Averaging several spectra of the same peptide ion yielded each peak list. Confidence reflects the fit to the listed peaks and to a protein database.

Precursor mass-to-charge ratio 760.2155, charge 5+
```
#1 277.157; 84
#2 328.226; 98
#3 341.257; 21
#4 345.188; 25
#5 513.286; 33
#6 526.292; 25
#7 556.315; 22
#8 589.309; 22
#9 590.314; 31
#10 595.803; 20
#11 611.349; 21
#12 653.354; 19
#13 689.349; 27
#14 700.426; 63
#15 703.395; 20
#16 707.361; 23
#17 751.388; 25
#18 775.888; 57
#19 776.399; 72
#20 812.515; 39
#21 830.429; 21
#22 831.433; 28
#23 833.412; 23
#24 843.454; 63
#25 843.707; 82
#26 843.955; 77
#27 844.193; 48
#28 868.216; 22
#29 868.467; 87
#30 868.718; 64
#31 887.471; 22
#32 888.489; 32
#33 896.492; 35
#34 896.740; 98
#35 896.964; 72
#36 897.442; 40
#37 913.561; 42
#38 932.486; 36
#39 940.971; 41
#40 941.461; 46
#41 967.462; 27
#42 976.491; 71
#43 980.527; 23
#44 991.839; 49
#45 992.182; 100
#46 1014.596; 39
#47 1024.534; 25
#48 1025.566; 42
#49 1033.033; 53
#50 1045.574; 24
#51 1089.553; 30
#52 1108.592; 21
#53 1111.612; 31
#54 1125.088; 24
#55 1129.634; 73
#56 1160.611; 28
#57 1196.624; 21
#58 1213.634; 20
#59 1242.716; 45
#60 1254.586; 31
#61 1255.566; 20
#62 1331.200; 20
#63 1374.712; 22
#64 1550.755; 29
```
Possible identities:
#1 TLLVGVIKPESPATAAAILASKDPAKTWQQYEASGGK: 90%
Calculated monoisotopic mass: 3796.0411 Da; Intensity explained: 35%; Cleavages seen: 15 of 36; Protein's organism: Escherichia coli; Order taken from the database: T1-L3, V4-K8, P9-S11, P12-A13, T14-A15, P24-K26, T27-W28, Q29-K37
Annotated peaks: 967.462: y9, 1254.586: y11, 1550.755: y14, 775.888: y14(2+), 833.412: y15(2+), 897.442: y16(2+), 940.971: y17(2+), 976.491: y18(2+), 1033.033: y19(2+), 1089.553: y20(2+), 1125.088: y21(2+), 1160.611: y22(2+), 831.433: y24(3+), 887.471: y26(3+), 991.839: y29(3+), 328.226: b3, 1024.534: y19-NH3(2+), 341.257: internal VIK, 776.399: y14(2+) iso1, 941.461: y17(2+) iso1, 992.182: y29(3+) iso1

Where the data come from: The sample was sourced from Escherichia coli. The spectra were recorded with HCD fragmentation.